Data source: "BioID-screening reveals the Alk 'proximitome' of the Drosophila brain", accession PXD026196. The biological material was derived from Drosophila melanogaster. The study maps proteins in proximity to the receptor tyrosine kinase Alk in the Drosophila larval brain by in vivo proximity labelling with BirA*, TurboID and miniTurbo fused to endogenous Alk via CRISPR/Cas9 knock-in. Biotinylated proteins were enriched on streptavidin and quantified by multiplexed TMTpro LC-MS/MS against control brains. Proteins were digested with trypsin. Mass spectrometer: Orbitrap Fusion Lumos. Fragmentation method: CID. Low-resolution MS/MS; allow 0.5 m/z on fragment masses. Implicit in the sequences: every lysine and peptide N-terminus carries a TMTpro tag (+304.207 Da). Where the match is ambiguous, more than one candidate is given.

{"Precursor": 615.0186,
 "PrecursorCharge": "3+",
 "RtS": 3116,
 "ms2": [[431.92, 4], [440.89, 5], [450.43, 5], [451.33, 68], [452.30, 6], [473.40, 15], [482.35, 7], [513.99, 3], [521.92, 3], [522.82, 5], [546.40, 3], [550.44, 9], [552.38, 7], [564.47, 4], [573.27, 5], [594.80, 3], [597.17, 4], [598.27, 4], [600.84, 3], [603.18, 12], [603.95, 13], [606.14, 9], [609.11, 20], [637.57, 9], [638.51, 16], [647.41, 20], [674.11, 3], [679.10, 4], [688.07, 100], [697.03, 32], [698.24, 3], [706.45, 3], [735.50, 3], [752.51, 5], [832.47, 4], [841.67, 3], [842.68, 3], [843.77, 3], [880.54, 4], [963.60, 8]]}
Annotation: 451.33 y1 | 550.44 y2 | 637.57 y3 | 752.51 y4 | 880.54 y5 | 706.45 b5 | 963.60 b8 | 482.35 b8++ | 546.40 b9++ | 603.95 b10++ | 647.41 b11++ | 697.03 b12++ | 832.47 b7-H2O | 473.40 b8-H2O++ | 638.51 b11-H2O++ | 688.07 b12-H2O++ | 609.11 p-H2O+++ | 452.30 y1 M+1
Sequences that fit:
  TAGTAGSIQDSVK (prob. 99%)
Intensity explained: 78%
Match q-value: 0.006
Measured neutral mass: 1842.034 Da